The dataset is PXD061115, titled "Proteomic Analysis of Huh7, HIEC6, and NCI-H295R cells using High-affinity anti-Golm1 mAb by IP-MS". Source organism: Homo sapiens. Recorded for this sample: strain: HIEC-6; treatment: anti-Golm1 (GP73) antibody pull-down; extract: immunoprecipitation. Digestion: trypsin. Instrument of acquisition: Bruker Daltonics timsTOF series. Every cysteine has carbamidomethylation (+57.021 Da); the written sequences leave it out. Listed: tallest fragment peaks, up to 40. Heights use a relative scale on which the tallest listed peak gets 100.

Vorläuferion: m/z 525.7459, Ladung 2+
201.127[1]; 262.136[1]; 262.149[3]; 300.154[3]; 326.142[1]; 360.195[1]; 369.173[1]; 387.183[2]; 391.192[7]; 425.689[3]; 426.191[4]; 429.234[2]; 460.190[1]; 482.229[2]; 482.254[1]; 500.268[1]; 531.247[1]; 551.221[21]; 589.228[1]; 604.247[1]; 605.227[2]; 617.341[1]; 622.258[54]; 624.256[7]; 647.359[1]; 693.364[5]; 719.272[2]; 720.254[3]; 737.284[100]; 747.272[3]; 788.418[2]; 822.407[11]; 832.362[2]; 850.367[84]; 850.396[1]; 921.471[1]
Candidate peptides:
1. SLLDACESR, probability 99%
Monoisotopic mass: 1049.4812 Da; Precursor mass error: -3.7 ppm; Share of listed intensity explained: 86%; Bond coverage: 7 of 8; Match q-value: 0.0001; Species: Homo sapiens; Residues the ladder does not order: S8-R9
Peak identities:
262.149 → y2
300.154 → LDA internal
391.192 → y3
425.689 → y7^2+
429.234 → b4
482.229 → y8^2+
482.254 → b5-H2O
500.268 → b5
551.221 → y4
604.247 → y5-H2O
605.227 → y5-NH3
622.258 → y5
719.272 → y6-H2O
720.254 → y6-NH3
737.284 → y6
832.362 → y7-H2O
850.367 → y7